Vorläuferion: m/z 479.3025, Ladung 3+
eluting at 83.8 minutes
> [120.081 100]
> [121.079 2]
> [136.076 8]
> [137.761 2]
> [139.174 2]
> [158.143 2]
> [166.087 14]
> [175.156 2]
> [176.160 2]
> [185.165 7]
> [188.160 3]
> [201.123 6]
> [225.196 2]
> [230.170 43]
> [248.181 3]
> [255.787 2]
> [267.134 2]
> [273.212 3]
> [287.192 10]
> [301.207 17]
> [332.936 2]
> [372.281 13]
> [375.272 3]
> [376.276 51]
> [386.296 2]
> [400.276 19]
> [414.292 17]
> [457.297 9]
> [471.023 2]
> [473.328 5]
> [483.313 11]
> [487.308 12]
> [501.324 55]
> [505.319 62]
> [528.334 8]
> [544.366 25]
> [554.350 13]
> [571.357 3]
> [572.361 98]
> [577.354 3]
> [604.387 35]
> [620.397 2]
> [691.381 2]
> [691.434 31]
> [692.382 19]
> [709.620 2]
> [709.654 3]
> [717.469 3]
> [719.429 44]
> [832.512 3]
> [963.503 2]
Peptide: (tmt)-GITAFIVEK(tmt) - 99%
Modifications: a TMT 6/10/11-plex tag on the N-terminus and a TMT 6/10/11-plex tag on K9
Elemental formula: C62[13C]8H116N12[15N]2O17
Theoretical neutral mass: 1434.8852 Da
Precursor mass error: +0.3 ppm
Share of listed intensity explained: 80%
Bond coverage: 8 of 8
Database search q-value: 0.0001
Neutral mass: 1434.886 Da
Peaks accounted for:
* 120.081 = F immonium
* 230.170 = cleaved tag
* 287.192 = b1
* 372.281 = a2
* 376.276 = y1
* 400.276 = b2
* 473.328 = a3
* 483.313 = b3-H2O
* 487.308 = y2-H2O
* 501.324 = b3
* 505.319 = y2
* 544.366 = a4
* 554.350 = b4-H2O
* 572.361 = b4
* 604.387 = y3
* 691.434 = a5
* 717.469 = y4
* 719.429 = b5
* 832.512 = b6

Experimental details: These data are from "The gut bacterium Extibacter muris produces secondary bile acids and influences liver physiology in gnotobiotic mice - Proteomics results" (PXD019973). Origin (species): Mus musculus. Mice were colonized from birth with the minimal microbiota Oligo-MM with or without Extibacter muris and fed a low-fat or high-fat diet for eight weeks. Liver proteomes were measured by TMT-labelled untargeted proteomics to assess the effect of E. muris colonization. The sample: material: liver. The digestion used trypsin. What were the spectra measured on? Q Exactive HF.